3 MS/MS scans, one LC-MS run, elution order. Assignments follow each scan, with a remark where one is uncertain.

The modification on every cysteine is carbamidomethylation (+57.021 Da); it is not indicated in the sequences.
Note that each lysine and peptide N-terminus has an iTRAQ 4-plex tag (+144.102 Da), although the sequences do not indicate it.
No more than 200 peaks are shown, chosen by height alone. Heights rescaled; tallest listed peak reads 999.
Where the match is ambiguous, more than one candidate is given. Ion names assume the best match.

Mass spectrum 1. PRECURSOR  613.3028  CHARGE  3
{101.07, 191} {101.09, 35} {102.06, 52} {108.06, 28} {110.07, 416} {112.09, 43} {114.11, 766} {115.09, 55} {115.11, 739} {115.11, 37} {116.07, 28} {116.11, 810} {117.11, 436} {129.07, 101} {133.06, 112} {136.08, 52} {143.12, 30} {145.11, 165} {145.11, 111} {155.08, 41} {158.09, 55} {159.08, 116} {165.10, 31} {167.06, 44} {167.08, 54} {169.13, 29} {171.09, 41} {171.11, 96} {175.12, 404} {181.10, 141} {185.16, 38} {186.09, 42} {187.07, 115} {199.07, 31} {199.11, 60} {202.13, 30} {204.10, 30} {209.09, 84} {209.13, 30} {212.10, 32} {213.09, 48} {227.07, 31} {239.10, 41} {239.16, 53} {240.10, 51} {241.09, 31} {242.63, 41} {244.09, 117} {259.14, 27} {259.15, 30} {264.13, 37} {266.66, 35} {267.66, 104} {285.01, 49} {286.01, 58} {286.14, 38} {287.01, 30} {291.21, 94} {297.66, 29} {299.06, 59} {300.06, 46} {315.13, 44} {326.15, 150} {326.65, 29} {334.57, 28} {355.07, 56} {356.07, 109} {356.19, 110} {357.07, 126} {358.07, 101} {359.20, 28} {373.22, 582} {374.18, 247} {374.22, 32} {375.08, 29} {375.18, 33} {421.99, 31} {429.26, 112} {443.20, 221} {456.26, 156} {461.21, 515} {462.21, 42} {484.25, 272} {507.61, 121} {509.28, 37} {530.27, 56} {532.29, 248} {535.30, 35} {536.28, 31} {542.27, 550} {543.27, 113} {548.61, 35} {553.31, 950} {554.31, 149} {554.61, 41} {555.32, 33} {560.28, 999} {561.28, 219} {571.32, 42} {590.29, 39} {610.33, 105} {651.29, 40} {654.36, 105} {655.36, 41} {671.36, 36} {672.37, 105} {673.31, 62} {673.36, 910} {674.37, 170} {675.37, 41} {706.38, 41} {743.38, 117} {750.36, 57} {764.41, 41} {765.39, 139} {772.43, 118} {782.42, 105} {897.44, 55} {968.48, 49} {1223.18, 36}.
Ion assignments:
175.12,y(1)
373.22,y(3)
651.29,y(5)
326.15,y(5)^2+
259.15,b(1)
374.18,b(2)
461.21,b(3)
560.28,b(4)
673.36,b(5)
772.43,b(6)
158.09,y(1)-NH3
259.14,y(2)-NH3
356.19,y(3)-NH3
456.26,y(4)-H3PO4
553.31,y(5)-H3PO4
654.36,y(6)-H3PO4
782.42,y(7)-H3PO4
897.44,y(8)-H3PO4
968.48,y(9)-H3PO4
443.20,b(3)-H2O
542.27,b(4)-H2O
532.29,a(4)
143.12,internal VA-CO
159.08,internal AD-CO
171.11,internal VA
181.10,internal TP-H2O
187.07,internal AD
199.11,internal TP
244.09,internal DQ
286.14,internal VAD
315.13,internal ADQ
101.07,imm. Q
112.09,imm. R-NH3
145.11,whole tag
114.11,reporter
115.11,reporter
115.11,reporter
116.11,reporter
117.11,reporter
326.65,y(5)^2+ iso1
374.22,y(3) iso1
375.18,b(2) iso1
462.21,b(3) iso1
543.27,b(4)-H2O iso1
554.31,y(5)-H3PO4 iso1
555.32,y(5)-H3PO4 iso2
561.28,b(4) iso1
655.36,y(6)-H3PO4 iso1
674.37,b(5) iso1
675.37,b(5) iso2
Peptide call: NDSVIVADQTPT[+79.9663]PTR
Confidence: 0.90

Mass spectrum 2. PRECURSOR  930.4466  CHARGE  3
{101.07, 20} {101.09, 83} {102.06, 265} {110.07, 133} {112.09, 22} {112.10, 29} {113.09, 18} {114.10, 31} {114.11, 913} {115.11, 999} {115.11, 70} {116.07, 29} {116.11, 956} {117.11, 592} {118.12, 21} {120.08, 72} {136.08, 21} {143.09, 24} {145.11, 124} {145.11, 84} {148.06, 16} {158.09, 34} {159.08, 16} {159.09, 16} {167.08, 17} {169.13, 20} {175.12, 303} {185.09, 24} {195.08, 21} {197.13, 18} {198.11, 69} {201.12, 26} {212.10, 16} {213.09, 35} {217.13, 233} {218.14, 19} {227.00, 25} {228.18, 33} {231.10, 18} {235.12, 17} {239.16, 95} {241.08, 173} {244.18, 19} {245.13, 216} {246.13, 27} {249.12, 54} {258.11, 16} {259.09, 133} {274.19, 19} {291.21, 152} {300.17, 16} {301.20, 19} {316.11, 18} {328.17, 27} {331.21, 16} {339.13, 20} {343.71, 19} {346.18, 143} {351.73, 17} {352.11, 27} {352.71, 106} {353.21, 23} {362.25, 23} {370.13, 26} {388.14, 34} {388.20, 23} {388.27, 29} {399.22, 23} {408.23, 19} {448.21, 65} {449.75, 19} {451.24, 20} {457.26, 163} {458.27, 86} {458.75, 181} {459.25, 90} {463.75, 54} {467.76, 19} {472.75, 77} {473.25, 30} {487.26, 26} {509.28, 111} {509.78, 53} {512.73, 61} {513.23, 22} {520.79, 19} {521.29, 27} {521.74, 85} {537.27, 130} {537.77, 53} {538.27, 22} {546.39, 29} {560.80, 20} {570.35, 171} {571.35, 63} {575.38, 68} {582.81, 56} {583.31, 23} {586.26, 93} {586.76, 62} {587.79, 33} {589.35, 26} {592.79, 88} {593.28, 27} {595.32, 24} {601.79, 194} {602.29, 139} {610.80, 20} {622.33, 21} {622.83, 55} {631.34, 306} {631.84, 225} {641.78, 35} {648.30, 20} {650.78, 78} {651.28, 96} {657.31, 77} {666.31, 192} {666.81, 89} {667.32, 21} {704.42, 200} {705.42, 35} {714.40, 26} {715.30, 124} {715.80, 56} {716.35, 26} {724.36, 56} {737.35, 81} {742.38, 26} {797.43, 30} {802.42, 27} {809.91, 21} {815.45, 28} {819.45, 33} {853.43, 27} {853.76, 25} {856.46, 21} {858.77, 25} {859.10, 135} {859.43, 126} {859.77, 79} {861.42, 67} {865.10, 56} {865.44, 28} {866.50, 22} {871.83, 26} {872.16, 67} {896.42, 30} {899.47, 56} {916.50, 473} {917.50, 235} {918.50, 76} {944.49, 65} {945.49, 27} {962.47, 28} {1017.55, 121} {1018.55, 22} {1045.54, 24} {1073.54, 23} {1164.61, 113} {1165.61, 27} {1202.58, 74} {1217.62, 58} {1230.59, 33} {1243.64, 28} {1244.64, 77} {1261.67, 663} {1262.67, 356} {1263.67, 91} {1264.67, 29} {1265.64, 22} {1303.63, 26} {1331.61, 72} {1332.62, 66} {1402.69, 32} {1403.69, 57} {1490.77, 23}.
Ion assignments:
175.12,y(1)
575.38,y(3)
704.42,y(4)
352.71,y(4)^2+
819.45,y(5)
916.50,y(6)
458.75,y(6)^2+
1017.55,y(7)
509.28,y(7)^2+
1164.61,y(8)
582.81,y(8)^2+
1261.67,y(9)
631.34,y(9)^2+
809.91,y(12)^2+
521.74,b(8)^2+
586.26,b(9)^2+
650.78,b(10)^2+
715.30,b(11)^2+
158.09,y(1)-NH3
343.71,y(4)-H2O^2+
802.42,y(5)-NH3
899.47,y(6)-NH3
449.75,y(6)-H2O^2+
1244.64,y(9)-NH3
622.33,y(9)-H2O^2+
457.26,b(3)-H3PO4
570.35,b(4)-H3PO4
737.35,b(5)-H2O
714.40,b(6)-H3PO4
815.45,b(7)-H3PO4
408.23,b(7)-H3PO4^2+
448.21,b(7)-H2O^2+
944.49,b(8)-H3PO4
472.75,b(8)-H3PO4^2+
512.73,b(8)-H2O^2+
1073.54,b(9)-H3PO4
537.27,b(9)-H3PO4^2+
1202.58,b(10)-H3PO4
601.79,b(10)-H3PO4^2+
641.78,b(10)-H2O^2+
1331.61,b(11)-H3PO4
666.31,b(11)-H3PO4^2+
159.08,internal GT
169.13,internal VP-CO
185.09,internal PD-CO
197.13,internal VP
201.12,internal IS
213.09,internal PD
217.13,internal PF-CO
231.10,internal TE
241.08,internal EE-H2O
245.13,internal PF
249.12,internal FT
258.11,internal EQ
259.09,internal EE
328.17,internal PFT-H2O
346.18,internal PFT
370.13,internal EEE-H2O
388.14,internal EEE
742.38,internal PDEQK
101.07,imm. Q
102.06,imm. E
112.09,imm. R-NH3
120.08,imm. F
145.11,whole tag
114.11,reporter
115.11,reporter
115.11,reporter
116.11,reporter
117.11,reporter
118.12,reporter iso1
218.14,internal PF-CO iso1
246.13,internal PF iso1
353.21,y(4)^2+ iso1
458.27,b(3)-H3PO4 iso1
459.25,y(6)^2+ iso1
473.25,b(8)-H3PO4^2+ iso1
509.78,y(7)^2+ iso1
513.23,b(8)-H2O^2+ iso1
537.77,b(9)-H3PO4^2+ iso1
538.27,b(9)-H3PO4^2+ iso2
571.35,b(4)-H3PO4 iso1
583.31,y(8)^2+ iso1
586.76,b(9)^2+ iso1
602.29,b(10)-H3PO4^2+ iso1
631.84,y(9)^2+ iso1
651.28,b(10)^2+ iso1
666.81,b(11)-H3PO4^2+ iso1
667.32,b(11)-H3PO4^2+ iso2
705.42,y(4) iso1
715.80,b(11)^2+ iso1
917.50,y(6) iso1
918.50,y(6) iso2
945.49,b(8)-H3PO4 iso1
1165.61,y(8) iso1
1262.67,y(9) iso1
1263.67,y(9) iso2
1264.67,y(9) iso3
1332.62,b(11)-H3PO4 iso1
Peptide call: RSS[+79.9663]ISGTEEEEVPFTPDEQKR
Confidence: 0.50
Could also be: RS[+79.9663]SISGTEEEEVPFTPDEQKR 0.45
The peaks do not settle the modification site.

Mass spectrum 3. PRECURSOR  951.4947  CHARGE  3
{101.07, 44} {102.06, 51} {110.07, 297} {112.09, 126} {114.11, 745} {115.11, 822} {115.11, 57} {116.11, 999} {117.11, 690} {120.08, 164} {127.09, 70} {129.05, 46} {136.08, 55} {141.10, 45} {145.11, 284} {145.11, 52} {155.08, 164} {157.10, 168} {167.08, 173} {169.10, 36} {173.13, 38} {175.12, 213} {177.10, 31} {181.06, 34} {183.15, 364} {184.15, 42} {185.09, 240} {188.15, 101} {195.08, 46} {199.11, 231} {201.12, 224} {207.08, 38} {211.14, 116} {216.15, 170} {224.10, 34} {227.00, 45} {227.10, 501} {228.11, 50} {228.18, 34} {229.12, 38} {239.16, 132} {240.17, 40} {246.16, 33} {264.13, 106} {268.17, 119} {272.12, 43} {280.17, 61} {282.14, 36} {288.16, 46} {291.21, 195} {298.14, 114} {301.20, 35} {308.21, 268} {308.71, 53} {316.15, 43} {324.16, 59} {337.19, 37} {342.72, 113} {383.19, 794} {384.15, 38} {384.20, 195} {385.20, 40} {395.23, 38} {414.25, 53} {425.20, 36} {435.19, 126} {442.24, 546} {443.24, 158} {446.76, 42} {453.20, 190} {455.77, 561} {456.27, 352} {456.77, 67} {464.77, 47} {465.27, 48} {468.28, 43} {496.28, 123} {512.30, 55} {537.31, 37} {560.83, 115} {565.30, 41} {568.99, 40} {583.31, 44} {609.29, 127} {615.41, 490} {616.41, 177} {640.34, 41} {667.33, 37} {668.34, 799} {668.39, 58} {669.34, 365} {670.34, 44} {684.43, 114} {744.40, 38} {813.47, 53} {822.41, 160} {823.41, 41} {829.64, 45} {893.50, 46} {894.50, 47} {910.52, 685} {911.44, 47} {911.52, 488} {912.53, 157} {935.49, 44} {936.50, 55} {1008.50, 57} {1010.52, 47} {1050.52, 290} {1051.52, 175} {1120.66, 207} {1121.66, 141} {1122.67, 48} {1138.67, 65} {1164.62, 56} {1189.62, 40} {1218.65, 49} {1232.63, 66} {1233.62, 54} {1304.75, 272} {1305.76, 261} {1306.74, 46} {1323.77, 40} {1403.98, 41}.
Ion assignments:
175.12,y(1)
246.16,y(2)
615.41,y(4)
308.21,y(4)^2+
911.44,y(6)
1008.50,y(7)
1218.65,y(9)
216.15,b(1)
442.24,b(3)
668.34,b(5)
822.41,b(7)
935.49,b(8)
1050.52,b(9)
684.43,y(5)-H3PO4
342.72,y(5)-H3PO4^2+
383.19,y(5)-NH3^2+
813.47,y(6)-H3PO4
910.52,y(7)-H3PO4
455.77,y(7)-H3PO4^2+
512.30,y(8)-H3PO4^2+
1120.66,y(9)-H3PO4
560.83,y(9)-H3PO4^2+
1304.75,y(11)-H3PO4
1232.63,b(11)-H2O
188.15,a(1)
414.25,a(3)
640.34,a(5)
127.09,internal PG-CO
155.08,internal PG
157.10,internal SP-CO
167.08,internal SP-H2O
173.13,internal LS-CO
183.15,internal PL-CO
185.09,internal SP
199.11,internal PE-CO
201.12,internal LS
211.14,internal PL
227.10,internal PE
229.12,internal LD
264.13,internal PSP-H2O
268.17,internal PGL
272.12,internal SPS
282.14,internal PSP
288.16,internal SLS
298.14,internal DLS-H2O
316.15,internal DLS
324.16,internal PEP
395.23,internal PSPL
453.20,internal PEPE
496.28,internal PGLDL
583.31,internal PGLDLS
609.29,internal PEPGLD
102.06,imm. E
112.09,imm. R-NH3
145.11,whole tag
114.11,reporter
115.11,reporter
115.11,reporter
116.11,reporter
117.11,reporter
184.15,internal PL-CO iso1
228.11,internal PE iso1
308.71,y(4)^2+ iso1
443.24,b(3) iso1
456.27,y(7)-H3PO4^2+ iso1
456.77,y(7)-H3PO4^2+ iso2
616.41,y(4) iso1
669.34,b(5) iso1
670.34,b(5) iso2
823.41,b(7) iso1
911.52,y(7)-H3PO4 iso1
912.53,y(7)-H3PO4 iso2
1051.52,b(9) iso1
1233.62,b(11)-H2O iso1
1305.76,y(11)-H3PO4 iso1
Peptide call: APEPEPGLDLSLSPSPLPES[+79.9663]PKAR
Confidence: 0.99

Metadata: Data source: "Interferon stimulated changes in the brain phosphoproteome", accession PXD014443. Organism of origin: Mus musculus. Urea/thiourea lysis, reduction/alkylation, trypsin digestion, 4-plex iTRAQ labelling, phosphopeptide enrichment into single, multi and non-phosphorylated pools, offline HILIC fractionation (10 fractions), DDA on Q Exactive Plus. Recorded for this sample: material: primary astrocytes; extract: singly phosphorylated peptides; fraction: 2. Proteins were subjected to digestion with trypsin.